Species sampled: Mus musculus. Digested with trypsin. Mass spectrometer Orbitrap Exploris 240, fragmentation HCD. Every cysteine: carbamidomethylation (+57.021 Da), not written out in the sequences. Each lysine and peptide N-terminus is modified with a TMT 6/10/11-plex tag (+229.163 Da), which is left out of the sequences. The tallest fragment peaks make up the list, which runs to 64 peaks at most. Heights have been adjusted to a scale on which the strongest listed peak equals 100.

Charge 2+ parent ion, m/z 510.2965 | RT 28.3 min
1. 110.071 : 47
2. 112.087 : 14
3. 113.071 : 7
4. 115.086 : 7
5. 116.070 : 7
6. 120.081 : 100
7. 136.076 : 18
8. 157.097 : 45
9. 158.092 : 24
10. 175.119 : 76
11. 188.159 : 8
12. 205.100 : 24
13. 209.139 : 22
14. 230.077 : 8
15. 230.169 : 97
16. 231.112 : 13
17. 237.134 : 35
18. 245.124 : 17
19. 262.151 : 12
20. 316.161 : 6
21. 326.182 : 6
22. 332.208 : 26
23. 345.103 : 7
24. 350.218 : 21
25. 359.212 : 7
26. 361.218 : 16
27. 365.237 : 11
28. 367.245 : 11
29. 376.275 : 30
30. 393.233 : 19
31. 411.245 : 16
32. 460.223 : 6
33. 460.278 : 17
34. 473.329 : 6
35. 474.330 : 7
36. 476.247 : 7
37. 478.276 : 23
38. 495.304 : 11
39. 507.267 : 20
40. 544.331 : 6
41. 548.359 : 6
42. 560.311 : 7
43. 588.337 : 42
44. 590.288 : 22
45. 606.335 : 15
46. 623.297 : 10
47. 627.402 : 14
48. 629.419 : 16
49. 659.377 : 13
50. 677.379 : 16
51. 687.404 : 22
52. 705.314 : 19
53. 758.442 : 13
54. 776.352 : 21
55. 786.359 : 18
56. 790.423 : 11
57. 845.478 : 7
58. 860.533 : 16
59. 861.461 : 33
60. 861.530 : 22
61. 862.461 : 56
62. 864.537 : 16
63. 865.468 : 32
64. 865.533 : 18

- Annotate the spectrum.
  - 112.087: immonium R-NH3
- 158.092: y1-NH3
- 175.119: y1
- 230.169: intact tag
- 245.124: y2-NH3
- 262.151: y2
- 316.161: y3-NH3
- 460.278: b2
- 560.311: y5
- 588.337: b3
- 659.377: y6
- 687.404: b4
- 758.442: b5
- 845.478: b6

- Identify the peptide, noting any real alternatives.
  MVQVASR (0.99)

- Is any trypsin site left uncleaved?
  Missed cleavages: none.

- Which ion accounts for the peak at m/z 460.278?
  m/z 460.278 is identified as b2, representing the first 2 residues (MV), charge 1+.

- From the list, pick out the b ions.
  b2, b3, b4, b5 and b6.